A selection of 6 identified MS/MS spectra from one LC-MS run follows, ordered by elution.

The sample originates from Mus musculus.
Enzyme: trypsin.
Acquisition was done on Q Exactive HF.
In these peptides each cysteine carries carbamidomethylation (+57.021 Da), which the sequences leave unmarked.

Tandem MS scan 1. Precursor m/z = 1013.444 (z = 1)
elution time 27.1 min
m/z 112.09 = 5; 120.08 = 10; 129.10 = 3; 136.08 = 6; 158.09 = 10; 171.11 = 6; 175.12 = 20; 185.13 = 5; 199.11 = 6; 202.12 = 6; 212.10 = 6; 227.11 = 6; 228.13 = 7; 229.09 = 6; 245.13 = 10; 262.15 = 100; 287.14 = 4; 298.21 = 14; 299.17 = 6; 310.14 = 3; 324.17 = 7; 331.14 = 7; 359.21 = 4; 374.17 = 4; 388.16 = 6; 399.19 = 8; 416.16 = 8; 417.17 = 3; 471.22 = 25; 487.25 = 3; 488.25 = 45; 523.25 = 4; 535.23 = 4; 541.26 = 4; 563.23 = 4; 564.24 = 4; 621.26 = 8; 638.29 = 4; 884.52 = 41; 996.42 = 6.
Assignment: GGNFGFGDSR
Reliability: 90%
Alternatives: none found
Modified residues: none; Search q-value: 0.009; From protein: Heterogeneous nuclear ribonucleoproteins A2/B1 (Hnrnpa2b1, O88569); Organism: Mus musculus
Labelled peaks:
  175.12 y1
  262.15 y2
  638.29 y6
  229.09 b3
  564.24 y5-NH3
  621.26 y6-NH3
  416.16 b5-NH3
  563.23 b6-NH3
  996.42 parent-NH3
  112.09 immonium R-NH3
  120.08 immonium F

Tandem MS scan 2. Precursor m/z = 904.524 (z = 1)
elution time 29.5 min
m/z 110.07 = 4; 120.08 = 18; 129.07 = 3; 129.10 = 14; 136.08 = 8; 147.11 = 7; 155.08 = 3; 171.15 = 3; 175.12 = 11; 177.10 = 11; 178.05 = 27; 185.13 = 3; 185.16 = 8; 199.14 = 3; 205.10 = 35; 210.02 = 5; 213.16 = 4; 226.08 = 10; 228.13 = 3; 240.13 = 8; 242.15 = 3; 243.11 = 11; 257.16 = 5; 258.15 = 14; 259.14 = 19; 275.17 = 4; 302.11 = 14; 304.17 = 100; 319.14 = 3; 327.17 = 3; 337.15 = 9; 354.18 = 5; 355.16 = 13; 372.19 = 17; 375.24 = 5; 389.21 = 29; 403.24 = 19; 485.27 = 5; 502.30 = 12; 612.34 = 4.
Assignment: GFVVINQK
Reliability: 99%
Alternatives: none found
Modified residues: none; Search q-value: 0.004
Labelled peaks:
  147.11 y1
  275.17 y2
  389.21 y3
  502.30 y4
  205.10 b2
  304.17 b3
  403.24 b4
  129.10 y1-H2O
  257.16 y2-H2O
  485.27 y4-NH3
  177.10 a2
  375.24 a4
  171.15 internal VV-CO
  185.16 internal VI-CO
  199.14 internal VV
  213.16 internal VI
  228.13 internal IN
  243.11 internal NQ
  120.08 immonium F

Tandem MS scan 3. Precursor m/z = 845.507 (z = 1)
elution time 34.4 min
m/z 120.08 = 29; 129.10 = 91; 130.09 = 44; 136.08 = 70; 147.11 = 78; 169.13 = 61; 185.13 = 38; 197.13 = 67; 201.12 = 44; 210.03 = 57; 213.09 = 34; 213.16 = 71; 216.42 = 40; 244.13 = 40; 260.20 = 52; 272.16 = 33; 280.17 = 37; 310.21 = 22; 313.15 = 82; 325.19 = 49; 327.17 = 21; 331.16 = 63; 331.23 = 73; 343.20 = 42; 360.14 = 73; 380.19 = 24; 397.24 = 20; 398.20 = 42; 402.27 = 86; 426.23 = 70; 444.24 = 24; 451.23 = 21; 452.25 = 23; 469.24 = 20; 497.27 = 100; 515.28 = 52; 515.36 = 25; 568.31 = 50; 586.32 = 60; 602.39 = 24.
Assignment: SGVSLAALK
Reliability: 99%
Alternatives: none found
Modified residues: none; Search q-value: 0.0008
Labelled peaks:
  147.11 y1
  260.20 y2
  331.23 y3
  402.27 y4
  515.36 y5
  602.39 y6
  244.13 b3
  331.16 b4
  444.24 b5
  515.28 b6
  586.32 b7
  129.10 y1-H2O
  313.15 b4-H2O
  426.23 b5-H2O
  497.27 b6-H2O
  568.31 b7-H2O
  185.13 internal LA
  201.12 internal SL
  272.16 internal SLA
  343.20 internal SLAA

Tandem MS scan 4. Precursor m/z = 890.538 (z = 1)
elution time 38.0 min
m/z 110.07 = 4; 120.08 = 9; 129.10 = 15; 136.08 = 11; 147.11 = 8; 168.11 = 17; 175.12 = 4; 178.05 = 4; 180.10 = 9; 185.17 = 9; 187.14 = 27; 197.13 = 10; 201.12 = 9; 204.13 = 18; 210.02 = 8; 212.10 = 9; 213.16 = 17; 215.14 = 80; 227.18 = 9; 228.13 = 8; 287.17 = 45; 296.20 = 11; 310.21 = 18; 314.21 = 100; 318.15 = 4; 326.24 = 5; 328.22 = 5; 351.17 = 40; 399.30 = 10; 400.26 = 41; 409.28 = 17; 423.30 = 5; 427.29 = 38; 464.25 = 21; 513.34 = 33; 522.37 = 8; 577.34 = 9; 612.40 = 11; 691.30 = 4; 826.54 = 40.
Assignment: TLVLLM[Oxidation]GK
Reliability: 99%
Alternatives: none found
Modified residues: oxidation on M6; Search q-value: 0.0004; From protein: Profilin-1 (Pfn1, P62962); Organism: Mus musculus
Labelled peaks:
  147.11 y1
  204.13 y2
  351.17 y3
  464.25 y4
  577.34 y5
  215.14 b2
  314.21 b3
  427.29 b4
  129.10 y1-H2O
  287.17 y3-CH4SO
  400.26 y4-CH4SO
  513.34 y5-CH4SO
  612.40 y6-CH4SO
  409.28 b4-H2O
  187.14 a2
  399.30 a4
  826.54 parent-CH4SO
  185.17 internal LV-CO
  213.16 internal LV
  227.18 internal LL
  318.15 internal LM[Oxidation]G
  326.24 internal LVL

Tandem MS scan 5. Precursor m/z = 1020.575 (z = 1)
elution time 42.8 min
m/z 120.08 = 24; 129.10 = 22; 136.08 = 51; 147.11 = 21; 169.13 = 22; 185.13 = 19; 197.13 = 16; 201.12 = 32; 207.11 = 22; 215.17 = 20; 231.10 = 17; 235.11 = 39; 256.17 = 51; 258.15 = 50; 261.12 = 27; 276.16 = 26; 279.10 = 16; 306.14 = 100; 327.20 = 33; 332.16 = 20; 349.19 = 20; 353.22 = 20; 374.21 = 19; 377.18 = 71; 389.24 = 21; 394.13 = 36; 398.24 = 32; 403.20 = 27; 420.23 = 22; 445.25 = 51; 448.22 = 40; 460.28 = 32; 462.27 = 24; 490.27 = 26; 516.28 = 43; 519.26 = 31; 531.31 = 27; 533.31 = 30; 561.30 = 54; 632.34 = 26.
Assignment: AYAALAALEK
Reliability: 99%
Alternatives: none found
Modified residues: none; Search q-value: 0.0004; From protein: Interleukin enhancer-binding factor 3 (Ilf3, Q9Z1X4); Organism: Mus musculus
Labelled peaks:
  147.11 y1
  276.16 y2
  389.24 y3
  460.28 y4
  531.31 y5
  235.11 b2
  306.14 b3
  377.18 b4
  490.27 b5
  561.30 b6
  632.34 b7
  129.10 y1-H2O
  258.15 y2-H2O
  207.11 a2
  349.19 a4
  462.27 a5
  533.31 a6
  185.13 internal AL
  256.17 internal AAL
  327.20 internal AALA
  136.08 immonium Y

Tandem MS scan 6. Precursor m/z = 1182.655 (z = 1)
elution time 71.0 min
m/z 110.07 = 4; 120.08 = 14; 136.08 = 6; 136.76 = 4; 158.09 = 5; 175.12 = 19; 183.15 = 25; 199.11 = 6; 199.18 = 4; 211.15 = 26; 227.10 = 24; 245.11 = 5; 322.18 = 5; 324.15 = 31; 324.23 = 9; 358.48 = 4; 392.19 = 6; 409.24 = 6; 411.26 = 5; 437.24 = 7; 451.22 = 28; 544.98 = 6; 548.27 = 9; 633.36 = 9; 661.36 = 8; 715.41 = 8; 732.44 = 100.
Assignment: [Gln->pyro-Glu]-QLPEPLISFR
Reliability: 98%
Alternatives: none found
Modified residues: cyclisation to pyroglutamate on the N-terminus; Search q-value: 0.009; From protein: Rho GTPase-activating protein 45 (Arhgap45, Q3TBD2); Organism: Mus musculus
Labelled peaks:
  175.12 y1
  732.44 y6
  322.18 b3
  451.22 b4
  548.27 b5
  661.36 b6
  715.41 y6-NH3
  183.15 internal LP-CO
  199.11 internal PE-CO
  211.15 internal LP
  227.10 internal PE
  324.15 internal PEP
  324.23 internal PLI
  411.26 internal PLIS
  437.24 internal LPEP
  120.08 immonium F